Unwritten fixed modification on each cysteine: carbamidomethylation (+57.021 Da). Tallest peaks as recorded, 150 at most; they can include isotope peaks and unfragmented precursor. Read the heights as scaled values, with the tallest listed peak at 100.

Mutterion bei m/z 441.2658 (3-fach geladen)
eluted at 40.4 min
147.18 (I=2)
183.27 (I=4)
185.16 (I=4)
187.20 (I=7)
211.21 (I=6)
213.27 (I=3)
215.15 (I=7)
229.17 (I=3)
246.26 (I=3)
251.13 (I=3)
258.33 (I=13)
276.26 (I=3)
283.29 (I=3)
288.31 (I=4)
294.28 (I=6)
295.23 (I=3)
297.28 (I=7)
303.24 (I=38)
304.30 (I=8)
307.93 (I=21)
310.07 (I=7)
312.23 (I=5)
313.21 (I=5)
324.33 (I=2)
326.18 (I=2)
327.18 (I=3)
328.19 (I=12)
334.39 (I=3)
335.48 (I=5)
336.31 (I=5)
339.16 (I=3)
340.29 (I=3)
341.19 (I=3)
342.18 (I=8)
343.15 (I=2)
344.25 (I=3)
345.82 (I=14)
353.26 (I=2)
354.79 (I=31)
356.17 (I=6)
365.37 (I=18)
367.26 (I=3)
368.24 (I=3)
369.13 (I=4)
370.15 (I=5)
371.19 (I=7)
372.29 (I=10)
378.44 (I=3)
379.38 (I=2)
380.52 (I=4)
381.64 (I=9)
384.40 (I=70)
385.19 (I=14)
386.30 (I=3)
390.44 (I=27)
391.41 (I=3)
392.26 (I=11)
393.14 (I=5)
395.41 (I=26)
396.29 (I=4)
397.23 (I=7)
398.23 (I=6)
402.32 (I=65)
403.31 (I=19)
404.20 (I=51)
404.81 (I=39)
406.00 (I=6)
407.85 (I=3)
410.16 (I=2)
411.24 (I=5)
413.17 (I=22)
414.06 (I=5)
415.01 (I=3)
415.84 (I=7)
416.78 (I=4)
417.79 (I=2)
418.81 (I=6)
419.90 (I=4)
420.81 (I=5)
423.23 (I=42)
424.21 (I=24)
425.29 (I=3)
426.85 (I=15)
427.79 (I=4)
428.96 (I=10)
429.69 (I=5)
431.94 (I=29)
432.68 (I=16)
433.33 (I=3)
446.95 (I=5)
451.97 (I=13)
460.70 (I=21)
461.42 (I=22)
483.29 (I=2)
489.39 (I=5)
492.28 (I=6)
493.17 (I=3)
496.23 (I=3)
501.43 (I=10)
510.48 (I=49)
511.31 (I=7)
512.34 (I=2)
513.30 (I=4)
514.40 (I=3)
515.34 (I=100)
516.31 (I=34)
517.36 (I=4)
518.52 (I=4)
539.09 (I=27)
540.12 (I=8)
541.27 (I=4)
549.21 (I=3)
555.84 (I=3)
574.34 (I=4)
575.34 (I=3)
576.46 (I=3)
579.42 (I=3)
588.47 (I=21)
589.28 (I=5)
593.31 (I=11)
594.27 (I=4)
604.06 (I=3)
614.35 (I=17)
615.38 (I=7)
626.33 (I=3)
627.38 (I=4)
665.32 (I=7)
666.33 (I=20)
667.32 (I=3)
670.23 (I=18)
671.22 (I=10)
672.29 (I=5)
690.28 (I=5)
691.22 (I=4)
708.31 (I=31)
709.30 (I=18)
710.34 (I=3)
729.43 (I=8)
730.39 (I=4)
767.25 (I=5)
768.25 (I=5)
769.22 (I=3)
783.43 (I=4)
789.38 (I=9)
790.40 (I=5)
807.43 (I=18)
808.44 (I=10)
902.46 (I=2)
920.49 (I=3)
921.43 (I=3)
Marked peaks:
  147.18 y1
  246.26 y2
  303.24 y3
  402.32 y4
  515.34 y5
  258.33 y5++
  614.35 y6
  307.93 y6++
  729.43 y7
  365.37 y7++
  251.13 b2
  492.28 b5
  593.31 b6
  708.31 b7
  354.79 b7++
  807.43 b8
  404.20 b8++
  920.49 b9
  460.70 b9++
  510.48 b10++
  539.09 b11++
  588.47 b12++
  384.40 y4-H2O
  345.82 b7-H2O++
  789.38 b8-H2O
  395.41 b8-H2O++
  501.43 b10-H2O++
  403.31 y4 isotope
  516.31 y5 isotope
  594.27 b6 isotope
  615.38 y6 isotope
  709.30 b7 isotope
  730.39 y7 isotope
  790.40 b8-H2O isotope
  808.44 b8 isotope
Peptide: LHIGATDVIVGVK
Reliability: 99%
Elemental formula: C60H104N16O17; Theoretical neutral mass: 1320.7765 Da; Precursor error: -0.7 ppm; From protein: Ribosomal RNA-processing protein 42 (CHLRE_03g188200v5, A0A2K3DY78); Residues: 20-32; Observed mass: 1320.776 Da; Stretches of unproven order: L1-H2, I3-A5

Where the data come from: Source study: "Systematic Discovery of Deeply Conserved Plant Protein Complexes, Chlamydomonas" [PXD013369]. Sample organism: Chlamydomonas reinhardtii. Co-fractionation mass spectrometry (CF-MS) of Chlamydomonas reinhardtii native protein extracts, used to find conserved plant protein complexes. Whole-organism extract of strain UTEX 90 was separated by size exclusion and by ion exchange chromatography. An attempted nuclear extract of the cell-wall-less strain UTEX 2337 was separated by size exclusion. Each fraction was analysed by LC-MS/MS. The sample: run type: fraction series; material: whole cells; fraction: 50. The enzyme used for digestion was trypsin. Method used for fragmentation: CID. Fragment tolerance: 0.5 m/z.